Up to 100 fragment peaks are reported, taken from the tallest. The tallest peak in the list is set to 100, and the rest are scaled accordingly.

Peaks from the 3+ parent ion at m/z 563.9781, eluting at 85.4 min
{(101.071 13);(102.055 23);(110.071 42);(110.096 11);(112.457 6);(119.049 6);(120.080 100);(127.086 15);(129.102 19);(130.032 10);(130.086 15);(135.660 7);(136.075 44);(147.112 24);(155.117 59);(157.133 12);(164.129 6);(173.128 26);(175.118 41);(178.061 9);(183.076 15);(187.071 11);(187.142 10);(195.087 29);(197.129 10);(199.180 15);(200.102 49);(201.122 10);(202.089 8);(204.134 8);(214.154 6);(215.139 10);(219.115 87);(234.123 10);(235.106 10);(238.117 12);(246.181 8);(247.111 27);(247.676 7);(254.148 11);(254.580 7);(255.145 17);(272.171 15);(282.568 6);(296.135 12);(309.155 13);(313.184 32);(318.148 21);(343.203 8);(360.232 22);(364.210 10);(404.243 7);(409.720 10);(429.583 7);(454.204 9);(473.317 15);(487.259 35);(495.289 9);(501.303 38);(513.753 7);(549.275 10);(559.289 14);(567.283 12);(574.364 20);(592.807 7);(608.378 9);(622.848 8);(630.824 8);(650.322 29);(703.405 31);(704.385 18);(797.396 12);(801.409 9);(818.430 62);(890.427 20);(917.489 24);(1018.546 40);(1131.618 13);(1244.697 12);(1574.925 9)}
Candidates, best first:
1) M[+15.9949]VAQLLTVDETLGKR, probability 0.99
Modified residues: oxidation on M1; Molecular formula: C72H128N20O24S; Calculated monoisotopic mass: 1688.9131 Da; Error: -0.4 ppm; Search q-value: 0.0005; Neutral mass: 1688.912 Da; Order not fixed by the main ion series: M1-V2, Q4-L5, G13-K14
Fragment matches: Imm-Q at 101.071, Imm-E at 102.055, y1 at 175.118, a2 at 219.115, b2 at 247.111, b3-CH4SO at 254.148, int. AQL at 313.184, b3 at 318.148, y3-NH3 at 343.203, y3 at 360.232, y7²⁺ at 409.720, y4 at 473.317, b5-CH4SO at 495.289, b5 at 559.289, y5 at 574.364, y6 at 703.405, y7-NH3 at 801.409, y7 at 818.430, y8 at 917.489, y9 at 1018.546, y10 at 1131.618

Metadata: Proteolysis was carried out with trypsin. Measured on Q Exactive (HCD).